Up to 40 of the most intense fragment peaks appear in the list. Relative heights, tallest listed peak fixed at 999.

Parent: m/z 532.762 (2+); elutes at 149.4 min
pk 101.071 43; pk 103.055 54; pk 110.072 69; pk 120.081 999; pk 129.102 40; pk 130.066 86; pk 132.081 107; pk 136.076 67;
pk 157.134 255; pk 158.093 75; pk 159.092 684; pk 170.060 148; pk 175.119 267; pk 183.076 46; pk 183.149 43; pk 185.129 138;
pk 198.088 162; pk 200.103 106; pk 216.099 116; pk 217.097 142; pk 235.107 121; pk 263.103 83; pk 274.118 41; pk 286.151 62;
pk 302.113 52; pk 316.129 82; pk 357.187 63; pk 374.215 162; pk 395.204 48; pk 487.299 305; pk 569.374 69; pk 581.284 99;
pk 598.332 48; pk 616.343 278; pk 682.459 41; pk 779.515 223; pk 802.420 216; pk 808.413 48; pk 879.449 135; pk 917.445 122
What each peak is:
175.119: y1 +R
374.215: y3 +AQ
487.299: y4 +I
616.343: y5 +E
802.420: y6 +W
917.445: y7 +D
263.103: b2 +FD
158.093: y1-NH3
286.151: y2-NH3
357.187: y3-NH3
598.332: y5-H2O
235.107: a2
157.134: internal IA-CO
185.129: internal IA
200.103: internal AQ
274.118: internal DW-CO
302.113: internal DW
316.129: internal WE
101.071: imm(Q)
120.081: imm(F)
159.092: imm(W)
Suggested sequence: FDWEIAQR
Reliability: confident
PTMs: none
Formula: C49H69N13O14
Calculated monoisotopic mass: 1063.5087 Da
Share of listed intensity explained: 71%
Source protein: DegT/DnrJ/EryC1/StrS aminotransferase family protein (L490_5011, A0ABR4RGA7)
Location: 244-251
Neutral mass: 1063.509 Da
Stretches of unproven order: A6-Q7

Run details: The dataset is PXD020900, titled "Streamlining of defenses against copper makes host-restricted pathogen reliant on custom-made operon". The origin of the sample is Bordetella bronchiseptica. Recorded for this sample: material: cells; medium: Stainer-Scholte medium. enzyme=trypsin. Run on Q Exactive.